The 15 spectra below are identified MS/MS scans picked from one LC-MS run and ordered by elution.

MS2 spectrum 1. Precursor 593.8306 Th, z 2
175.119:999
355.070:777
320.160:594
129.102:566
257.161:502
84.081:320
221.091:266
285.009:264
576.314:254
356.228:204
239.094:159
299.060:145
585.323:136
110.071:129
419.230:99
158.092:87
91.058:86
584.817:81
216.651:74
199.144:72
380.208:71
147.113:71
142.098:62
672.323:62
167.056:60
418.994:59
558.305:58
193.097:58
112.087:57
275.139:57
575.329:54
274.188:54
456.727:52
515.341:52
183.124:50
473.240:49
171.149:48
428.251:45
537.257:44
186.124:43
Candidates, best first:
* KIADEDALRR (prob. 90%)
Calculated mass: 1185.6466 Da; Residues whose order the peaks leave open: K1-I2, A3-D4, E5-D6, A7-R9
Fragment assignments:
84.081 immonium K-NH3
112.087 immonium R-NH3
158.092 y1-NH3
175.119 y1
380.208 y6++
428.251 b4
473.240 y8++
515.341 y4
585.323 p-NH3++
672.323 b6

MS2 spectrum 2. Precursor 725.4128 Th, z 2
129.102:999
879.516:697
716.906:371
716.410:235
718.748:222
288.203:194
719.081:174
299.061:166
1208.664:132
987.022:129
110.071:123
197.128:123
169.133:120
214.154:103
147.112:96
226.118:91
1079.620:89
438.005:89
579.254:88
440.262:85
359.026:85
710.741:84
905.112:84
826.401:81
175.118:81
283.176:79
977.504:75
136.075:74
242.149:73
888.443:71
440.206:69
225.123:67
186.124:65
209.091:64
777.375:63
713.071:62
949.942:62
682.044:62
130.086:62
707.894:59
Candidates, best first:
* QLESLPATHIRGK (prob. 90%)
Calculated mass: 1448.8100 Da; Residues whose order the peaks leave open: Q1-L2, S4-L5, P6-H9, I10-G12
Fragment assignments:
110.071 immonium H
129.102 y1-H2O
130.086 y1-NH3
147.112 y1
186.124 y2-H2O
214.154 a2
225.123 b2-NH3
242.149 b2
440.206 b4-H2O
440.262 y8++
716.410 p-H2O++
716.906 p-NH3++
879.516 y8
977.504 b9
1079.620 y10
1208.664 y11

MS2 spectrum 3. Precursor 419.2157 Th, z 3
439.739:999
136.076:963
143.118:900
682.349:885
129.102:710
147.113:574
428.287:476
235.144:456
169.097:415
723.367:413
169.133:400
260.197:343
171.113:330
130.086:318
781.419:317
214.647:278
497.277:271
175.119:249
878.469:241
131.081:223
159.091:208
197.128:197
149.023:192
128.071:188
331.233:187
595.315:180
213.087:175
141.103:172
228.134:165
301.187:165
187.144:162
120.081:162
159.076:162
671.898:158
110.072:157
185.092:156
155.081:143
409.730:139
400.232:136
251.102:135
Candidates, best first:
* VYDPVSEYKR (prob. 99%)
Calculated mass: 1254.6245 Da; Residues whose order the peaks leave open: V1-D3, E7-K9
Fragment assignments:
136.076 immonium Y
175.119 y1
235.144 a2
439.739 y7++
595.315 y4
682.349 y5
781.419 y6
878.469 y7

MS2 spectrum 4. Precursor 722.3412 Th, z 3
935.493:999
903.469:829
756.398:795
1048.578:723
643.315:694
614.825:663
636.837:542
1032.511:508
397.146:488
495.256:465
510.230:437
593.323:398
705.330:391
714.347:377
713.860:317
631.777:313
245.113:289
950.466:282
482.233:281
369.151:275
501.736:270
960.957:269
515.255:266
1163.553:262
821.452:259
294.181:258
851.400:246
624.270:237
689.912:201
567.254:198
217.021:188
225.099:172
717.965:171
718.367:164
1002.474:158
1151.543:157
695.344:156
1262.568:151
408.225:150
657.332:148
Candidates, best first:
* RKPM(+15.99)SQEEMEFIQRGGPE (prob. 90%)
Calculated mass: 2164.0041 Da; Residues whose order the peaks leave open: R1-E8, R14-G16, P17-E18
Fragment assignments:
245.113 y2
501.736 b8++
515.255 y5
567.254 b9++
631.777 b10++
643.315 y6
756.398 y7
903.469 y8
960.957 b16++
1002.474 b8
1032.511 y9
1163.553 y10
1262.568 b10
Probable second peptide in the scan: GDSHLNVQVSNFK/2 at m/z 722.86, with y2 294.181, b4 397.146, y3 408.225, y4 495.256, b5 510.230, b6 624.270, y7 821.452, b8 851.400, y8 935.493, b9 950.466, y9 1048.578, b11 1151.543

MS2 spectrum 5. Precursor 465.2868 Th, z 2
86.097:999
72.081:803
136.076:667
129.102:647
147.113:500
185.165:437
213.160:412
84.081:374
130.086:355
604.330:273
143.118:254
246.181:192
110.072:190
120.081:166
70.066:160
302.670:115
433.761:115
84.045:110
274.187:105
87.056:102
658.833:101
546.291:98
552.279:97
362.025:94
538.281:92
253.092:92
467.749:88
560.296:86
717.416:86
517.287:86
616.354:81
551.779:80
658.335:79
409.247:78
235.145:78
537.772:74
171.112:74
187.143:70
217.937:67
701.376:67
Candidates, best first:
* LVIPSATTK (prob. 90%)
Calculated mass: 928.5593 Da; Residues whose order the peaks leave open: L1-V2, P4-T8
Fragment assignments:
70.066 immonium P
72.081 immonium V
84.081 immonium K-NH3
86.097 immonium L/I
129.102 y1-H2O
130.086 y1-NH3
147.113 y1
185.165 a2
213.160 b2
302.670 y6++
604.330 y6
717.416 y7

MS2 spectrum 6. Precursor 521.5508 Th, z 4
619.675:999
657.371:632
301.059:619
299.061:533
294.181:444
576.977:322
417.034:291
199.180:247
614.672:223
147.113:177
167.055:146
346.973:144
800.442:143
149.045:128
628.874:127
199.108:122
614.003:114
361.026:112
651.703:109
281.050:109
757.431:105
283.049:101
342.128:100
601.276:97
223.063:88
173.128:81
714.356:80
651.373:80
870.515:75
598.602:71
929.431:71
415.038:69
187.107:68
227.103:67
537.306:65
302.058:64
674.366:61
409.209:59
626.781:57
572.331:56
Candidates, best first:
* IITRPMDLQTLRENVRK (prob. 90%)
Calculated mass: 2082.1732 Da; Residues whose order the peaks leave open: T3-R4, P5-D7, Q9-R16
Fragment assignments:
147.113 y1
199.180 a2
572.331 y9++
619.675 y15+++
628.874 y10++
657.371 y16+++
800.442 y13++

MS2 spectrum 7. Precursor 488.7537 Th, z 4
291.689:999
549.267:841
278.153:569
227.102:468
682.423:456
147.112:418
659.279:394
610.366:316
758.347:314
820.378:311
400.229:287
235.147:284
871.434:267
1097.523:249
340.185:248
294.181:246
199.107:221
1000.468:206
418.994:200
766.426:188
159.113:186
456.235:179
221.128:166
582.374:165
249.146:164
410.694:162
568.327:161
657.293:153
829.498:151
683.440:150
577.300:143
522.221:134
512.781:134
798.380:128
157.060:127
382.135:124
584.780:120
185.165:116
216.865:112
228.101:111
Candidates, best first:
* SVRGPLSSAPEIVHEDMK (prob. 99%)
Calculated mass: 1950.9833 Da; Residues whose order the peaks leave open: S1-G4, E15-D16
Fragment assignments:
147.112 y1
159.113 a2
199.107 int PE-CO
227.102 int PE
249.146 b5++
278.153 y2
340.185 int PEI
382.135 int HED
400.229 b4
522.221 y4
549.267 y9++
582.374 a6
584.780 y10++
610.366 b6
659.279 y5
758.347 y6
766.426 b8-H2O
871.434 y7
1000.468 y8
1097.523 y9

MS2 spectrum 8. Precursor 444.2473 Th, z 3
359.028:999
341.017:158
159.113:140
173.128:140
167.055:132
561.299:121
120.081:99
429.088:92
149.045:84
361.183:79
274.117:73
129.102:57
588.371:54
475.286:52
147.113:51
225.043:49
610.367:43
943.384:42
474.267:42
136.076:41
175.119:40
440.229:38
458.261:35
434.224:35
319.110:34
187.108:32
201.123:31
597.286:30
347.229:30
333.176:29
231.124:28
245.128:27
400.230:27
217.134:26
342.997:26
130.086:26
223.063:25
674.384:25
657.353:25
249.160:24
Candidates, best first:
* KHPFFLSLGER (prob. 90%)
Calculated mass: 1329.7194 Da; Residues whose order the peaks leave open: K1-F5, G9-E10
Fragment assignments:
120.081 immonium F
175.119 y1
361.183 y3
474.267 y4
561.299 y5
657.353 b5
674.384 y6

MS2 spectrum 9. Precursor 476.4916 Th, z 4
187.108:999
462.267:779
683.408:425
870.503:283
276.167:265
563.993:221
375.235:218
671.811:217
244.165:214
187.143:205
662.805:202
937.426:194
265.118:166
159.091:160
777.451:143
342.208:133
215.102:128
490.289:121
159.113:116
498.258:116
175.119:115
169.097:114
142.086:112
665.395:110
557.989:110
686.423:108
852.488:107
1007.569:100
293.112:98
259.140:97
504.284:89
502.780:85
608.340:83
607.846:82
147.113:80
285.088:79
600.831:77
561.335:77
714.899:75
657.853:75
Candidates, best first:
* EYIGHRDGIWDVSVTR (prob. 90%)
Calculated mass: 1901.9384 Da; Residues whose order the peaks leave open: E1-Y2, I3-D11
Fragment assignments:
159.091 immonium W
175.119 y1
259.140 y2-NH3
265.118 a2
276.167 y2
293.112 b2
375.235 y3
462.267 y4
561.335 y5
662.805 b11-H2O++
671.811 b11++

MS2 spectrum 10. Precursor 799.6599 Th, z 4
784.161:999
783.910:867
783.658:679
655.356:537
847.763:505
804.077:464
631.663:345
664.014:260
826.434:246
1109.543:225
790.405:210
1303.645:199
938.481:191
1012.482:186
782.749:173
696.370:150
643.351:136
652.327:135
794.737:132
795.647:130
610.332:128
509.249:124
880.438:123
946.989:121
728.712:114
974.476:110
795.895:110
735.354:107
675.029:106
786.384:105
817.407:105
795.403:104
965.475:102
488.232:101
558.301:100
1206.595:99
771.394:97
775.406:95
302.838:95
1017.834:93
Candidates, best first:
* VLM(+15.99)GRVPDRGGRPNEIEPPPPEMPPWQK (prob. 90%)
Calculated mass: 3194.6117 Da; Residues whose order the peaks leave open: V1-D8, R9-E17, P21-E22, P25-W26, Q27-K28
Fragment assignments:
509.249 int PPWQ
558.301 y4
631.663 b17+++
652.327 y11++
655.356 y5
664.014 b18+++
696.370 b19+++
728.712 b20+++
771.394 y20+++
783.658 p-CH4SO++++
783.910 p-CH4SO++++ iso1
784.161 p-CH4SO++++ iso2
786.384 y6
795.403 p-NH3++++
804.077 b22+++
817.407 b15-NH3++
847.763 b23+++
938.481 b17-NH3++
946.989 b17++
974.476 b26+++
1012.482 y8
1109.543 y9
1206.595 y10
1303.645 y11

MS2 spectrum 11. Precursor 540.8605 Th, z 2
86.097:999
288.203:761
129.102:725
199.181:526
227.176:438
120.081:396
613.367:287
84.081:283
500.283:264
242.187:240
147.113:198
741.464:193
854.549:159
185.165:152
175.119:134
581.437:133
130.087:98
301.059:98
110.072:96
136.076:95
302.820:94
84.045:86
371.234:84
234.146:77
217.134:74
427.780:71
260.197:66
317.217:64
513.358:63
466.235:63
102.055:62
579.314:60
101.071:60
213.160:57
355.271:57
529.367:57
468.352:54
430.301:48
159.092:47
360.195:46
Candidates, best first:
* LLLKLPDLR (prob. 99%)
Calculated mass: 1079.7067 Da; Residues whose order the peaks leave open: P6-D7
Fragment assignments:
84.081 immonium K-NH3
86.097 immonium L/I
175.119 y1
199.181 a2
227.176 b2
242.187 int LK
288.203 y2
355.271 int LLK
371.234 y6++
427.780 y7++
468.352 b4
500.283 y4
581.437 b5
613.367 y5
741.464 y6
854.549 y7

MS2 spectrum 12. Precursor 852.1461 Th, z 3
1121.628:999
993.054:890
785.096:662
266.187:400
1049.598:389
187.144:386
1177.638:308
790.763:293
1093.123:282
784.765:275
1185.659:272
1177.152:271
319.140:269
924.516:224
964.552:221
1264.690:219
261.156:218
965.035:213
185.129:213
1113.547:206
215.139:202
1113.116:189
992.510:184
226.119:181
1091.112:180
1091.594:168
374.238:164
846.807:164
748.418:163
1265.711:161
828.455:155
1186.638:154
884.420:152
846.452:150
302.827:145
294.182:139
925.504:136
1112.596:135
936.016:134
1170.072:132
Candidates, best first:
* ALQGSLGGVEKELTLRSQALELNK (prob. 90%)
Calculated mass: 2553.4126 Da; Residues whose order the peaks leave open: A1-L2, V9-E21, N23-K24
Fragment assignments:
185.129 b2
187.144 int LT-CO
215.139 int LT
261.156 y2
374.238 y3
925.504 b18-H2O++
936.016 y16++
964.552 y17++
993.054 y18++
1049.598 y19++
1091.112 b21++
1093.123 y20++
1112.596 y21-H2O++
1113.116 y21-NH3++
1121.628 y21++
1177.152 y22-NH3++
1185.659 y22++
1264.690 b13-H2O

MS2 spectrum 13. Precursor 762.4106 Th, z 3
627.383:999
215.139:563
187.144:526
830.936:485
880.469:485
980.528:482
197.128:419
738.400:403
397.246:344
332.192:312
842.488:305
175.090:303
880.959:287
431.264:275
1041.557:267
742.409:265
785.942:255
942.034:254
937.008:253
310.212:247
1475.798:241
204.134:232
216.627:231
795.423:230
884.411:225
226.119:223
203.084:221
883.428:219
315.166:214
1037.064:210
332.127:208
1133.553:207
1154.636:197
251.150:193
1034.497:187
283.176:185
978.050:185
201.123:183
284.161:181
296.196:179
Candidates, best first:
* AMEAAQLADDLKAQLELAQKK (prob. 90%)
Calculated mass: 2284.2097 Da; Residues whose order the peaks leave open: A1-M2, A5-Q6, A8-K21
Fragment assignments:
175.090 a2
203.084 b2
332.127 b3
785.942 y14++
842.488 y15++
942.034 y17++

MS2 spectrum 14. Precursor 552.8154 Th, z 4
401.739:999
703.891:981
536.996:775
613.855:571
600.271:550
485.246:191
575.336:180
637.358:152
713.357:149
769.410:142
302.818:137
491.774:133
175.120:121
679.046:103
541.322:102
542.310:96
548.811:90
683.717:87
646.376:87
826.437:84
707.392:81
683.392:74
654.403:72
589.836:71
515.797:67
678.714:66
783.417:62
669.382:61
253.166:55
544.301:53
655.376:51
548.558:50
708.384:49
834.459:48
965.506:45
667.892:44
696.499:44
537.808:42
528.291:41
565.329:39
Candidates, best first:
* AARADDLLRPVLDMLRGVAR (prob. 99%)
Calculated mass: 2207.2321 Da; Residues whose order the peaks leave open: A1-R3, A4-D5, L15-A19
Fragment assignments:
175.120 y1
401.739 y7++
485.246 b5
491.774 b9++
515.797 y9++
536.996 y14+++
541.322 y5-NH3
548.558 p-NH3++++
548.811 p-NH3++++ iso1
565.329 y10++
575.336 y15+++
589.836 b11++
600.271 b6
613.855 y11++
637.358 y17+++
646.376 b12++
654.403 y6-NH3
678.714 b19+++
679.046 b19+++ iso1
683.392 y12-NH3++
703.891 b13++
713.357 b7
769.410 b14++
826.437 b8
965.506 b9-NH3

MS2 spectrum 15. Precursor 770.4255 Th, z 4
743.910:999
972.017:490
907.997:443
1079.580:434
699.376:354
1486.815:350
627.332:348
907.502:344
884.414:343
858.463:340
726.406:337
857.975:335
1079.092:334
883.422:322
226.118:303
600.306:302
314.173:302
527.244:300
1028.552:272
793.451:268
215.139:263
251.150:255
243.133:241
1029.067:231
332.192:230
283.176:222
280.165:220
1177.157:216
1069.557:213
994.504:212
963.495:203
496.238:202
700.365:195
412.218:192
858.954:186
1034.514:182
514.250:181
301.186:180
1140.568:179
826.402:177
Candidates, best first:
* EALEALVPVTIEVEVPFDLHRYIIGQK (prob. 90%)
Calculated mass: 3077.6801 Da; Residues whose order the peaks leave open: E1-L3, E4-A5, P8-V9, P16-I24, G25-K27
Fragment assignments:
215.139 int TI
243.133 int LE
251.150 int LH
314.173 b3
332.192 y3
496.238 b5-H2O
514.250 b5
627.332 b6
726.406 b7
743.910 y12++
793.451 y13++
857.975 y14++
907.502 y15++
907.997 y15++ iso1
963.495 y16-NH3++
972.017 y16++
1028.552 y17++
1079.092 y18++
1177.157 y20++
1486.815 y12

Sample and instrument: Species: Mus musculus. Conditions of this sample: strain: NRAS-mutated mouse melanoma cells; material: cultured melanoma cells; medium: HAM F-12 with 10% fetal bovine serum; extract: anti-ARAF immunoprecipitation, on-bead tryptic digest. Protease used: trypsin. Instrument and fragmentation method: Q Exactive HF-X, HCD.